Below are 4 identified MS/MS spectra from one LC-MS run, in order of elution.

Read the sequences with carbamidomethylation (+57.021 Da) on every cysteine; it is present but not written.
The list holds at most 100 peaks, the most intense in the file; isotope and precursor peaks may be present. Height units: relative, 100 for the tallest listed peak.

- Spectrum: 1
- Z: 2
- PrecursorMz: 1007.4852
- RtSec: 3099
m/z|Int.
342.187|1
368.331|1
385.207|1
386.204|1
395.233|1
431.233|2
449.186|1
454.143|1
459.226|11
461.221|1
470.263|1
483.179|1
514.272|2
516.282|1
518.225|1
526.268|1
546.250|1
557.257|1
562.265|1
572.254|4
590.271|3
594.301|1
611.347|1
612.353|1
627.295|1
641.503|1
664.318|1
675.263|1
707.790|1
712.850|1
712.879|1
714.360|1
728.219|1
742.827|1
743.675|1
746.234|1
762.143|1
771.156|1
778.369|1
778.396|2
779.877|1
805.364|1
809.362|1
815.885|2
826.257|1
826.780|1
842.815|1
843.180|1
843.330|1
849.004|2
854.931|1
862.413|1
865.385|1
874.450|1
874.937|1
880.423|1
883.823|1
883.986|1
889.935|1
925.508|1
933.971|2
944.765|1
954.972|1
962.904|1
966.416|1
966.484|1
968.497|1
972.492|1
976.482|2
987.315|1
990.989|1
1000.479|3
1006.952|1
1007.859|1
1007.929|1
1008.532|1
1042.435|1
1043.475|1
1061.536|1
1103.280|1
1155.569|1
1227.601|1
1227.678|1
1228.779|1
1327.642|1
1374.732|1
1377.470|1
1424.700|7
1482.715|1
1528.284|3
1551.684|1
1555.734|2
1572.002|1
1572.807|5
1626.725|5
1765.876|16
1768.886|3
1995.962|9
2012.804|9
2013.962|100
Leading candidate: M(ox)TPIMPTAIDSNDEVVHK 90%
Marked peaks: 431.233 a_4+ | 459.226 b_4+ | 526.268 b_5-CH4SO+ | 572.254 b_5-H2O+ | 590.271 b_5+ | 611.347 y_5+ | 664.318 y_12++ | 712.850 y_13++ | 778.369 y_14++ | 874.450 y_16-H2O++ | 874.937 y_16-NH3++ | 933.971 y_17++ | 972.492 b_9+ | 1155.569 y_10+ | 1327.642 y_12+ | 1424.700 y_13+ | 1555.734 y_14+ | 1765.876 y_16+ | 2013.962 prec+

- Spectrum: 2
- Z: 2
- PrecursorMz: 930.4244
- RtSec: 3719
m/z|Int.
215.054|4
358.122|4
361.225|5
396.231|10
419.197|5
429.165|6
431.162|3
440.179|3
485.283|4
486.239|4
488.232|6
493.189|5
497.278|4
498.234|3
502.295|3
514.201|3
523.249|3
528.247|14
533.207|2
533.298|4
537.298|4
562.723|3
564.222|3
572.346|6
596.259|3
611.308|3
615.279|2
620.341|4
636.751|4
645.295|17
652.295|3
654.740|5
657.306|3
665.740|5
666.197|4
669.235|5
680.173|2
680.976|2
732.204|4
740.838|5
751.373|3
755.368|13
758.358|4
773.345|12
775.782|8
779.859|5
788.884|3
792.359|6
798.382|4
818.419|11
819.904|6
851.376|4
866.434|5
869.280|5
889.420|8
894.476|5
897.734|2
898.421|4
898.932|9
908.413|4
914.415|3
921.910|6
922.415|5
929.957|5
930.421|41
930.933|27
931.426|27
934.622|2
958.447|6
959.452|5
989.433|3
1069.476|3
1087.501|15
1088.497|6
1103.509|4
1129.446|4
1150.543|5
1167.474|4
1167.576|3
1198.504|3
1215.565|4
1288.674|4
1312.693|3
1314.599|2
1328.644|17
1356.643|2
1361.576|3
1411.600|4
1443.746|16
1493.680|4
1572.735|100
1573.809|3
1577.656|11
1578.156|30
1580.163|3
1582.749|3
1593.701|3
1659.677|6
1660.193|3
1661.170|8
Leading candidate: TGEPM(ox)LQESITEFSM(ox)K 99%
Marked peaks: 431.162 int(GEPM(ox)) | 486.239 int(PM(ox)LQ) | 514.201 b_5-H2O+ | 528.247 y_4+ | 615.279 int(PM(ox)LQE) | 645.295 b_6+ | 657.306 y_5+ | 773.345 b_7+ | 851.376 y_14++ | 898.421 prec-CH4SO++ | 921.910 prec-NH3++ | 922.415 prec-NH3++ 13C | 930.421 prec++ | 958.447 y_8+ | 959.452 y_8+ 13C | 989.433 b_9+ | 1069.476 y_9-H2O+ | 1087.501 y_9+ | 1088.497 y_9+ 13C | 1215.565 y_10+ | 1314.599 b_12-H2O+ | 1328.644 y_11+ | 1572.735 y_13+

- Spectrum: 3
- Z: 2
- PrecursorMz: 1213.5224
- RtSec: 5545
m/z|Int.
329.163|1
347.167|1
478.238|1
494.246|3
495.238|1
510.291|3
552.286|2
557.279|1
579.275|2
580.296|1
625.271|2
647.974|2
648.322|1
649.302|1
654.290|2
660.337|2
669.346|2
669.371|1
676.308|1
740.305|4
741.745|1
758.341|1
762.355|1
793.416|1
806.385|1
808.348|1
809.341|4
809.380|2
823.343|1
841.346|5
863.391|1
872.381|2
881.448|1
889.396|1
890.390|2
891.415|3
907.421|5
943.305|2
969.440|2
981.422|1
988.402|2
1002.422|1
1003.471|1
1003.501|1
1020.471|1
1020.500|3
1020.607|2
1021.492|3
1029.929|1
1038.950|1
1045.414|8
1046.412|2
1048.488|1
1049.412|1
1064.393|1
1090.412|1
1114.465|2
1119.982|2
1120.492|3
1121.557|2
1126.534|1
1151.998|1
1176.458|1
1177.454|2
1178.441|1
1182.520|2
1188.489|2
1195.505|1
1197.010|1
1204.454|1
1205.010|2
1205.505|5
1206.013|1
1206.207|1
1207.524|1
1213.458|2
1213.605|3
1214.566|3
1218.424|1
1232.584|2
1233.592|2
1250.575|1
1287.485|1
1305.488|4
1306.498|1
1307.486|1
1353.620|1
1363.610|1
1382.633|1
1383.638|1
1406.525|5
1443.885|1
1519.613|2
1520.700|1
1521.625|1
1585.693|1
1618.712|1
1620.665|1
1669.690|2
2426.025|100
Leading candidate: TSYNLNDVLTEMGM(ox)TDMFGDR 98%
Marked peaks: 329.163 y_3-H2O+ | 347.167 y_3+ | 579.275 b_5+ | 625.271 y_5+ | 740.305 y_6+ | 808.348 b_7+ | 823.343 y_7-H2O+ | 841.346 y_7+ | 889.396 b_8-H2O+ | 890.390 b_8-NH3+ | 907.421 b_8+ | 988.402 y_8+ | 1003.471 b_9-NH3+ | 1020.500 b_9+ | 1045.414 y_9+ | 1046.412 y_9+ 13C | 1121.557 b_10+ | 1176.458 y_10+ | 1205.010 prec-NH3++ | 1232.584 b_11-H2O+ | 1233.592 b_11-H2O+ 13C | 1250.575 b_11+ | 1287.485 y_11-H2O+ | 1305.488 y_11+ | 1306.498 y_11+ 13C | 1363.610 b_12-H2O+ | 1406.525 y_12+ | 1519.613 y_13+ | 1585.693 b_14+ | 1618.712 y_14+ | 1669.690 b_15-NH3+ | 2426.025 prec+

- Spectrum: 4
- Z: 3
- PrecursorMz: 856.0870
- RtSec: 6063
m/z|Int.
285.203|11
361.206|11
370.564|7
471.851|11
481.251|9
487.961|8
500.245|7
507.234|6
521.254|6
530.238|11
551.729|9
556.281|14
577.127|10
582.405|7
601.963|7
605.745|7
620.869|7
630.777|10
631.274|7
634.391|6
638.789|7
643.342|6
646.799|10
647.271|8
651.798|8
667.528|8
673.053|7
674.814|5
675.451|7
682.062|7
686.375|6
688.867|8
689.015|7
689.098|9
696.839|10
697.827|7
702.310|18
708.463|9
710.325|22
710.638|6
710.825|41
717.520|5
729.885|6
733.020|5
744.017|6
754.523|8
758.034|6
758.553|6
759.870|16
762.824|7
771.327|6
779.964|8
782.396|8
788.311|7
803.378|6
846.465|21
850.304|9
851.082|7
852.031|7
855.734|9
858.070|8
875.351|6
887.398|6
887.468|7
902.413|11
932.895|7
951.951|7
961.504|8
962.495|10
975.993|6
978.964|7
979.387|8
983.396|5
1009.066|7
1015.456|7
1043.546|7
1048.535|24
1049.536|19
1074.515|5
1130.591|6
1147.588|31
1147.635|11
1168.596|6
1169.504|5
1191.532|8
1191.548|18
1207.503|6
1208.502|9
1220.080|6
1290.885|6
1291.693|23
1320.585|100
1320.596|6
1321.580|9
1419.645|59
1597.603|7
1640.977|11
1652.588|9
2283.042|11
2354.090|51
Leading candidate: IVAYYHTNDNEVVSDSIWVDVK 90%
Marked peaks: 361.206 y_3+ | 481.251 y_8++ | 500.245 int(WVDV) | 530.238 b_9-H2O++ | 651.798 b_11-H2O++ | 710.325 b_12++ | 759.870 b_13++ | 803.378 b_14++ | 846.465 y_7+ | 951.951 b_17-H2O++ | 961.504 y_8+ | 978.964 y_17++ | 1048.535 y_9+ | 1049.536 y_9+ 13C | 1130.591 y_10-NH3+ | 1147.588 y_10+ | 1191.548 b_10+ | 1320.585 b_11+ | 1321.580 b_11+ 13C | 1419.645 b_12+ | 2283.042 y_19+ | 2354.090 y_20+

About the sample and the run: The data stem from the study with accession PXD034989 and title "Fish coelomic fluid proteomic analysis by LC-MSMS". The digest was prepared with trypsin. Instrument of acquisition: timsTOF Pro.